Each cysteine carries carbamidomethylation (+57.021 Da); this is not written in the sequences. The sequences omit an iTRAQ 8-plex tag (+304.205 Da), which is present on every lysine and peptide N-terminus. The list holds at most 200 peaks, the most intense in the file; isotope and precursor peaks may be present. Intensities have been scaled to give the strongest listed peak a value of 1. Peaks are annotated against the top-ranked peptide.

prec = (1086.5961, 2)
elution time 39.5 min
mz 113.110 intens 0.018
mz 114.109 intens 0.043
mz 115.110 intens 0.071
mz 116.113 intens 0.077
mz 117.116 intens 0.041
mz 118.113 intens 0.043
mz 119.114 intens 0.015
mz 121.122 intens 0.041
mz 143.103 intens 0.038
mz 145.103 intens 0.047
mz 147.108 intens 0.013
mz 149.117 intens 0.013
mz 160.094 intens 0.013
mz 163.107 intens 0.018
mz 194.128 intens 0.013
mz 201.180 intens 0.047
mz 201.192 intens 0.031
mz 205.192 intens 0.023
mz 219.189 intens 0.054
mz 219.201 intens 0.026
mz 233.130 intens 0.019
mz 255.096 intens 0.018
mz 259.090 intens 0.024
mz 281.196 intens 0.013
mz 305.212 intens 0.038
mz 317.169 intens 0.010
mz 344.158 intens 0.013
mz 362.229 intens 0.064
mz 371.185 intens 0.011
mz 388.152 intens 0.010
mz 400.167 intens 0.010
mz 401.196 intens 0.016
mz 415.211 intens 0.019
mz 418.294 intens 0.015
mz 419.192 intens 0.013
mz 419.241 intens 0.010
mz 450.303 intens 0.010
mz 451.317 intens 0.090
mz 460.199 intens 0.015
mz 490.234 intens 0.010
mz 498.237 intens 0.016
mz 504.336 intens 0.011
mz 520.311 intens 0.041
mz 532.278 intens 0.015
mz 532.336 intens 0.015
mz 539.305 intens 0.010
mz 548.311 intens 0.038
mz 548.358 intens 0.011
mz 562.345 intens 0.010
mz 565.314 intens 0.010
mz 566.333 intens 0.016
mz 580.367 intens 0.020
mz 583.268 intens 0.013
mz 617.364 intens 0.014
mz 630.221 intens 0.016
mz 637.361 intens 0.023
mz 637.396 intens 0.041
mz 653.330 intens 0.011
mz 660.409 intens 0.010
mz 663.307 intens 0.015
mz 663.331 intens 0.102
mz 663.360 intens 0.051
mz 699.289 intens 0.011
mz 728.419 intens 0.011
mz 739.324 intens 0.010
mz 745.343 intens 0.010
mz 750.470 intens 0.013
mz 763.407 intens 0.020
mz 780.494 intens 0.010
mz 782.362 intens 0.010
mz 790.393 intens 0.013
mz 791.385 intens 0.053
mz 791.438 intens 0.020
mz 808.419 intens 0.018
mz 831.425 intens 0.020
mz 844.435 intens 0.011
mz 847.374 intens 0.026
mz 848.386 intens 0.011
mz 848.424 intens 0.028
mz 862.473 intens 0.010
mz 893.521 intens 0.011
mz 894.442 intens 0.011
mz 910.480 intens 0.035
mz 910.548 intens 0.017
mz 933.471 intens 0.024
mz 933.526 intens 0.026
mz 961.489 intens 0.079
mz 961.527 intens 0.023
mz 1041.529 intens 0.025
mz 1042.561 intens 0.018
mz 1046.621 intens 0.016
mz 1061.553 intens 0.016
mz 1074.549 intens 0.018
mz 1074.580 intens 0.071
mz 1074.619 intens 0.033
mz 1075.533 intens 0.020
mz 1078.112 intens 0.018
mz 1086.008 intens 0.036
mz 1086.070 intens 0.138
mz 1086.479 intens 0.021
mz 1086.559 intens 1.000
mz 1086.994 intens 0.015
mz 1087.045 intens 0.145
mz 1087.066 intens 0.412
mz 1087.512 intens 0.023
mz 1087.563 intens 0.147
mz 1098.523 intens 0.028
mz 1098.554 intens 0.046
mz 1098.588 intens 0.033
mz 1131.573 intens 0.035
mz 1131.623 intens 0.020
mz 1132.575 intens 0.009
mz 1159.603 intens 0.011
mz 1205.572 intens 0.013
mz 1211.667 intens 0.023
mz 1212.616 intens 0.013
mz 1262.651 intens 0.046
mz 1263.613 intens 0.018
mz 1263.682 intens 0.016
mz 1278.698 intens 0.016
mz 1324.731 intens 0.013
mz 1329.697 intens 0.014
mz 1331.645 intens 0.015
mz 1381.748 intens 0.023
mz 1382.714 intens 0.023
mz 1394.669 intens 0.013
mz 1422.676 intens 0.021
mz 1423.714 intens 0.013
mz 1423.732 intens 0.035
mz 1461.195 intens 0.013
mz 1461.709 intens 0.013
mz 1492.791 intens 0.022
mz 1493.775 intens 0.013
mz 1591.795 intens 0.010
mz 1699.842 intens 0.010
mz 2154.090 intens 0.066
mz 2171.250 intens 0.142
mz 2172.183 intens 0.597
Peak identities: 451.32: y1 | 580.37: y2 | 750.47: y4 | 910.48: y5 | 1041.53: y6 | 1098.55: y7 | 1211.67: y8 | 1324.73: y9 | 1381.75: y10 | 362.23: b1 | 548.31: b2 | 663.33: b3 | 791.39: b4 | 848.42: b5 | 961.49: b6 | 1074.58: b7 | 1131.62: b8 | 1262.65: b9 | 1422.68: b10 | 562.35: y2-H2O | 1492.79: y11-NH3 | 520.31: a2 | 305.21: cleaved tag | 113.11: tag reporter | 114.11: tag reporter | 115.11: tag reporter | 116.11: tag reporter | 117.12: tag reporter | 118.11: tag reporter | 119.11: tag reporter | 121.12: tag reporter
Top candidate: GWDQGLLGMCLGEK
Confidence: 99%
Molecular formula: C81[13C]14H154N24[15N]2O27S2 | Theoretical neutral mass: 2171.1329 Da | Bonds covered: 12 of 13 | Protein's organism: Arachis hypogaea | Precursor neutral mass: 2171.178 Da | Residues whose order the peaks leave open: L11-G12

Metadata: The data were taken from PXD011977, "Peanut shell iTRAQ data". Derived from Arachis hypogaea. Experimental condition: run type: fraction series; material: shell; extract: high-pH reversed-phase peptide fraction; itraq channels: mixed treatment conditions. Proteins were cut into peptides with trypsin. Mass spectrometer used: TripleTOF 5600.